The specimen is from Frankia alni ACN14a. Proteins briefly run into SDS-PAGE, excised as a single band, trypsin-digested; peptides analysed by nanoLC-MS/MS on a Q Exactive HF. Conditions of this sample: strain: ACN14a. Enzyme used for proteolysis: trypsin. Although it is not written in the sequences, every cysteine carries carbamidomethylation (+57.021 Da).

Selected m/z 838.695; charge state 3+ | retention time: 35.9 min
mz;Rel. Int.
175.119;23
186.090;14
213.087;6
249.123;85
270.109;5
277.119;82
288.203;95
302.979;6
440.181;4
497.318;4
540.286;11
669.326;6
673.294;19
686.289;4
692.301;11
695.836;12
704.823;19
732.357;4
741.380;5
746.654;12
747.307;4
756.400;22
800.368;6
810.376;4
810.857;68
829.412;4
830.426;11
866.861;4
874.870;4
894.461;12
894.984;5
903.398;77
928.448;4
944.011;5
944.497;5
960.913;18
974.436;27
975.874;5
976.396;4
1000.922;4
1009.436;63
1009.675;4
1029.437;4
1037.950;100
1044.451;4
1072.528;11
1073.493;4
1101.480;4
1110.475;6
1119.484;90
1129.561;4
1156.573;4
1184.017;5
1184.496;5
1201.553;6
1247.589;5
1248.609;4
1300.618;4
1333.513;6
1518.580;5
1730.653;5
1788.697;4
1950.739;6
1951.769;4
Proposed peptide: FEYGPDGQPDRYDSSMEHDLR (secure)
Mods: none; Calculated mass: 2513.0554 Da; Cleavages seen: 14 of 20; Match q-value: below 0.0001; Organism: Frankia alni
Peak identities: {"175.119": "y1", "213.087": "int PD", "249.123": "a2", "270.109": "int GPD", "277.119": "b2", "288.203": "y2", "440.181": "b3", "540.286": "y4", "669.326": "y5", "692.301": "y18³⁺", "704.823": "y11²⁺", "746.654": "y19³⁺", "800.368": "y6", "810.857": "y13²⁺", "903.398": "y15²⁺", "960.913": "y16²⁺", "974.436": "y8", "1000.922": "y17-NH3²⁺", "1009.436": "y17²⁺", "1029.437": "y18-NH3²⁺", "1037.950": "y18²⁺", "1110.475": "y19-H2O²⁺", "1119.484": "y19²⁺", "1184.017": "y20²⁺"}